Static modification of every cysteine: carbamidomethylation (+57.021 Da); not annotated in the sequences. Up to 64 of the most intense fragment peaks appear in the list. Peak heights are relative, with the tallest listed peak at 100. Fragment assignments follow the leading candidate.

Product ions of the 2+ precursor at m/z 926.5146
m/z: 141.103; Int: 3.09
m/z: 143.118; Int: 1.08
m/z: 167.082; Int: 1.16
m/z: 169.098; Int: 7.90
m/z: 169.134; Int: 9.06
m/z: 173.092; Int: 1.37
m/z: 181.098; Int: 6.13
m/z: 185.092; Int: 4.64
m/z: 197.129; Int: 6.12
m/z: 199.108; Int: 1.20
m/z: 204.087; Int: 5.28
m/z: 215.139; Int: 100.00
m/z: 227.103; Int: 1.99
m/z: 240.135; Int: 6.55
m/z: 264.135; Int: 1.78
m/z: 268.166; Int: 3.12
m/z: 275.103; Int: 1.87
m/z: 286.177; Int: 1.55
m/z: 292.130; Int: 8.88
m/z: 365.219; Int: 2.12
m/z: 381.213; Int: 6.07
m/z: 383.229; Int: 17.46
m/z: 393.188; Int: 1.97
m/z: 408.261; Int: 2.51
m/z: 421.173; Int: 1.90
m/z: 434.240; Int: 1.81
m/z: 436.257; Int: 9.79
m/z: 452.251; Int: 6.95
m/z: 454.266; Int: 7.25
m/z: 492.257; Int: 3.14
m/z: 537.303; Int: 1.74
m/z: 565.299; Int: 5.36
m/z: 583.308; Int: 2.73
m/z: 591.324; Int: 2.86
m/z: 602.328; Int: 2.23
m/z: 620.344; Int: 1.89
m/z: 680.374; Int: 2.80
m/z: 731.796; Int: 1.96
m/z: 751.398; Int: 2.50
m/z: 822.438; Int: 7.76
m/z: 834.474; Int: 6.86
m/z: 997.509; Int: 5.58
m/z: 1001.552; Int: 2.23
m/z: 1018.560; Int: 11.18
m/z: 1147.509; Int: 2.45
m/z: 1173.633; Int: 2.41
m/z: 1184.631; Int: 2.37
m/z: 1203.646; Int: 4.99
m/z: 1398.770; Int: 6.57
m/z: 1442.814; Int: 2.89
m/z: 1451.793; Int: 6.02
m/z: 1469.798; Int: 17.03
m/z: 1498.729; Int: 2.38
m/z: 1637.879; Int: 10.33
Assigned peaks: 141.103 -> internal-PA-CO | 167.082 -> internal-PS-H2O | 169.098 -> internal-PA | 185.092 -> internal-PS | 197.129 -> y2-H2O | 215.139 -> y2 | 240.135 -> internal-PAA | 268.166 -> y3-H2O | 286.177 -> y3 | 365.219 -> y4-H2O | 381.213 -> internal-PVPS | 383.229 -> y4 | 436.257 -> internal-PVPAA | 452.251 -> internal-PSPVA | 454.266 -> y5 | 565.299 -> b5-H2O | 583.308 -> b5 | 751.398 -> b7 | 822.438 -> b8 | 834.474 -> y9 | 1018.560 -> b10 | 1184.631 -> b12-H2O | 1398.770 -> b14 | 1451.793 -> b15-H2O | 1469.798 -> b15 | 1637.879 -> b17
Rank 1: EEKPVPAAPVPSPVAPAPV
Confidence in the match: high
Modified residues: none | Theoretical neutral mass: 1851.0142 Da | Explained intensity: 75% | Backbone bonds with an ion: 8 of 18 | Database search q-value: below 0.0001 | From protein: Jupiter microtubule associated homolog 1 (Jpt1, P97825) | Location: 120-138 | Organism: Mus musculus | Order taken from the database: E1-V5, P6-A7, P9-V10, P11-V14, P18-V19

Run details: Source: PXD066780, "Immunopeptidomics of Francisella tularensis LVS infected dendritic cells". No protease digestion was performed before the peptides were measured. MS instrument: Q Exactive.